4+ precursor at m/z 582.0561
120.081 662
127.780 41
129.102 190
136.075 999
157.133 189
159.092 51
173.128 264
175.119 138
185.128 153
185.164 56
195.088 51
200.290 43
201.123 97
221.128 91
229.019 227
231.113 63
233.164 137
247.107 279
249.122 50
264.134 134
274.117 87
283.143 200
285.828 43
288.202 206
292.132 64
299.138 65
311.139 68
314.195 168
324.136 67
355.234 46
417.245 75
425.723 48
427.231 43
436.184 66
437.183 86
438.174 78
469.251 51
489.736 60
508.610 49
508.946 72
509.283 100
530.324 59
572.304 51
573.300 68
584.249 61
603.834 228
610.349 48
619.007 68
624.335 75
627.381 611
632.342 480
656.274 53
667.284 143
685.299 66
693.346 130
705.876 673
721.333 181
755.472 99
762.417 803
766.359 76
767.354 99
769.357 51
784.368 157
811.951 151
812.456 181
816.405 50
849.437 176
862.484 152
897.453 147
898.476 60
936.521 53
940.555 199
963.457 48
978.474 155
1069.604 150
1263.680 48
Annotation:
mz,ion
175.119,y1 +R
288.202,y2 +L
417.245,y3 +E
530.324,y4 +L
627.381,y5 +P
314.195,y5 2+
755.472,y6 +K
940.555,y8 +GQ
1069.604,y9 +E
603.834,y10 2+ +H
1263.680,y11 +G
632.342,y11 2+
705.876,y12 2+ +F
762.417,y13 2+ +L
508.610,y13 3+
811.951,y14 2+ +V
862.484,y15 2+ +T
624.335,y16 3+ +F
292.132,b2 +QY
610.349,y5-NH3
274.117,b2-H2O
437.183,b3-H2O
438.174,b3-NH3
584.249,b4-H2O
685.299,b5-H2O
784.368,b6-H2O
897.453,b7-H2O
264.134,a2
173.128,int. TV-CO
195.088,int. GH
201.123,int. TV
221.128,int. FT-CO
231.113,int. FT-H2O
249.122,int. FT
283.143,int. YF-CO
311.139,int. YF
120.081,Imm-F
136.075,Imm-Y
508.946,y13 3+ M+1
509.283,y13 3+ M+2
812.456,y14 2+ M+1
Hits:
  QYYFTVLFGHEGQKPLELR (firm)
Modified residues: none; Formula: C110H161N27O29; Precursor mass error: -0.0 ppm; Matched intensity: 71%; Bonds covered: 16 of 18; Organism: Homo sapiens; Residues whose order the peaks leave open: Q1-Y2, G12-Q13

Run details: The analysed material came from Homo sapiens. Conditions of this sample: material: frontal cortex; clinical group: Alzheimer's disease. Enzymatic digestion was performed using trypsin. Setup: Orbitrap Eclipse, HCD.